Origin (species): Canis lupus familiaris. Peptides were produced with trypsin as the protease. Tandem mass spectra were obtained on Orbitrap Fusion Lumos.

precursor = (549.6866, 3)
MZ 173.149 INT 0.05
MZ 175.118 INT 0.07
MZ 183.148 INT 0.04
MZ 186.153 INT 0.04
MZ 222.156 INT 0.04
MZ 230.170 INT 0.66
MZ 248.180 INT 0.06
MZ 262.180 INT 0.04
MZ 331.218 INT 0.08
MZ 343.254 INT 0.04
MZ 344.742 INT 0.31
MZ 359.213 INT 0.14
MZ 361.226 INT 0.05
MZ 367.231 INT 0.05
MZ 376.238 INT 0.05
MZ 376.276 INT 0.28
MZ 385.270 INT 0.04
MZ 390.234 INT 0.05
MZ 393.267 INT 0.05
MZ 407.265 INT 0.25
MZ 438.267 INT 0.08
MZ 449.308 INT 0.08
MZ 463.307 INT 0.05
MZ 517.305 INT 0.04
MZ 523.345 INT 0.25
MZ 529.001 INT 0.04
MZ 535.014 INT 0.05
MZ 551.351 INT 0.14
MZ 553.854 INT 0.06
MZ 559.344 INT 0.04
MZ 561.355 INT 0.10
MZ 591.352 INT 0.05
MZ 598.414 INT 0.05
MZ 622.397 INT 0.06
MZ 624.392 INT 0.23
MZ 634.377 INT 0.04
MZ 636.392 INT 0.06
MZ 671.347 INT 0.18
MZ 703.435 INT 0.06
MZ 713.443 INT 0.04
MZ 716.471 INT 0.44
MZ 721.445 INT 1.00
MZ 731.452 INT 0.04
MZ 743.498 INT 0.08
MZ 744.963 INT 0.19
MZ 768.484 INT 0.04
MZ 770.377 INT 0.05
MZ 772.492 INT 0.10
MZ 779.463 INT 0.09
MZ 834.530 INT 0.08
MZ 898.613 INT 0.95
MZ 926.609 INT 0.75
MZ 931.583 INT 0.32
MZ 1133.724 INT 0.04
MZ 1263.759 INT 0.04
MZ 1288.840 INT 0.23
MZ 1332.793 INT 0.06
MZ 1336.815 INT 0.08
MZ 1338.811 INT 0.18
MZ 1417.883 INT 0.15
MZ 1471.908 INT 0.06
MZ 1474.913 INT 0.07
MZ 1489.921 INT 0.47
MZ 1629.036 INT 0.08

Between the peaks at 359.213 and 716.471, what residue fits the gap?
Gap: 357.258 | Match: lysine (K) with a TMT 6/10/11-plex tag | Residue mass: 357.258

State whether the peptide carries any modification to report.
Yes. On the peptide: a TMT 6/10/11-plex tag on the N-terminus, a TMT 6/10/11-plex tag on K2 and a TMT 6/10/11-plex tag on K8.

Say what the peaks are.
tag ion (230.170); a1 (331.218); b1 (359.213); y4++ (361.226); y1 (376.276); b3++ (407.265); y2 (523.345); b6-H2O++ (553.854); y3 (624.392); b7++ (636.392); y4-H2O (703.435); b2 (716.471); y4 (721.445); y5 (834.530); a4 (898.613); b4 (926.609); y6 (931.583); y7 (1288.840)

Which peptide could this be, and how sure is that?
(+229.16)-EK(+229.16)PLPTFK(+229.16) - 99%